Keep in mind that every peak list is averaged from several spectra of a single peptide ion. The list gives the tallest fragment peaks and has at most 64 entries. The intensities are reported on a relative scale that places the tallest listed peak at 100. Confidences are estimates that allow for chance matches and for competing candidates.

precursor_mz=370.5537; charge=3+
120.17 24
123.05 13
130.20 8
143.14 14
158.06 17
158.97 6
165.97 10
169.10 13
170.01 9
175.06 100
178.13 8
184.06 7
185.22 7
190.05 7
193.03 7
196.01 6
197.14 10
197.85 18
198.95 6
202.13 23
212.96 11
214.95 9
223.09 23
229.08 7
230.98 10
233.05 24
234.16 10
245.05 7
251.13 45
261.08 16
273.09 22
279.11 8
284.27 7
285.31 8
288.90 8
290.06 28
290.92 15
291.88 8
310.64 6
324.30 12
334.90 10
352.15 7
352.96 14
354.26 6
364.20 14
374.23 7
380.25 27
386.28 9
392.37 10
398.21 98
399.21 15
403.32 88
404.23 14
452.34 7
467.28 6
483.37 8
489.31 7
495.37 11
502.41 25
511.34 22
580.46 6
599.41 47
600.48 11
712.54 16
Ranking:
- FLHLPVLDR | 99%
Modifications: none
Intensity explained: 50%
Order not fixed by the main ion series: F1-L2
Annotated peaks:
175.06,y1
290.06,y2
403.32,y3
502.41,y4
599.41,y5
712.54,y6
261.08,b2
398.21,b3
511.34,b4
354.26,b6++
386.28,y3-NH3
380.25,b3-H2O
120.17,immonium F
399.21,b3 13C
404.23,y3 13C
600.48,y5 13C

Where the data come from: The analysed material came from Zea mays. Tandem mass spectra were obtained by HCD. Fragments were measured at unit resolution, so match them within 0.5 m/z.